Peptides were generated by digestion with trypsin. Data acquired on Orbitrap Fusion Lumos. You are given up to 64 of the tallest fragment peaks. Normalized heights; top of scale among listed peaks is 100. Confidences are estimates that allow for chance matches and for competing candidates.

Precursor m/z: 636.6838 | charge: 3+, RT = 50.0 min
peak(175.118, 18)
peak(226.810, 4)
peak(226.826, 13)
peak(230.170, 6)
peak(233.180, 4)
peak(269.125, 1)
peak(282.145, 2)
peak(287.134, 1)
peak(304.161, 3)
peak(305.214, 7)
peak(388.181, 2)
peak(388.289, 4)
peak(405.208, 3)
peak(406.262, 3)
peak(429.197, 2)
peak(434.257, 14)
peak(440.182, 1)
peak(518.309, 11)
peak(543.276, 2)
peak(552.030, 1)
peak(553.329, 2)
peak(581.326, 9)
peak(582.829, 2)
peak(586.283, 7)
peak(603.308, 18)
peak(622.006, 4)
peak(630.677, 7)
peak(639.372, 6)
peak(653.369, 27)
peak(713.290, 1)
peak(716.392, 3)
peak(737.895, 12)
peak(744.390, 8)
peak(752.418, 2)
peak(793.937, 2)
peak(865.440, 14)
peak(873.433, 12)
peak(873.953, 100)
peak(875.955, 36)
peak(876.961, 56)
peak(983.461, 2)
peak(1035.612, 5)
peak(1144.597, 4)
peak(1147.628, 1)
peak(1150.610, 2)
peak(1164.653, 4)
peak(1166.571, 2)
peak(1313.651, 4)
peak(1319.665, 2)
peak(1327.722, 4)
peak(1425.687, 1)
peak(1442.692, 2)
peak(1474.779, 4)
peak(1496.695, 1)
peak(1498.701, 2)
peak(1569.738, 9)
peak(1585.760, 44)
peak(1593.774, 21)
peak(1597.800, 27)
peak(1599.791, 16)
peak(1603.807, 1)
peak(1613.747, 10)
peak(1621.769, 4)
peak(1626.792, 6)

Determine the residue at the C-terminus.
Arginine, i.e. R.

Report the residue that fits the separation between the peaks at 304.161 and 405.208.
Gap of 101.047 observed, consistent with residue mass 101.048 for threonine (T).

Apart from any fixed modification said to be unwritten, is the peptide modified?
Yes. To be listed: a TMTpro tag on the N-terminus and a TMTpro tag on K5.

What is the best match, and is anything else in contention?
* [+304.2071]-EFYEK[+304.2071]PTTER, 0.99

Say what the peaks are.
y1 175.118, y2 304.161, y3 405.208, y5 603.308, y6 1035.612, y6(2+) 518.309, y7 1164.653, y7(2+) 582.829, y8 1327.722, y9 1474.779, y9(2+) 737.895, b1 434.257, b2 581.326, b3 744.390, b4 873.433, b5(2+) 653.369, b7(2+) 752.418, y2-NH3 287.134, y3-NH3 388.181, y5-NH3 586.283, y7-NH3 1147.628, b8-H2O(2+) 793.937, a1 406.262, a2 553.329, a3 716.392, p-H2O(3+) 630.677, internal PTTE 429.197, internal FYE 440.182, intact tag 305.214

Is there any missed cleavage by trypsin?
None present.

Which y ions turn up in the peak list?
y1, y2, y3, y5, y6, y7, y8 and y9.

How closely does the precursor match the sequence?
Theoretical m/z = 636.6835, thus error = +0.5 ppm.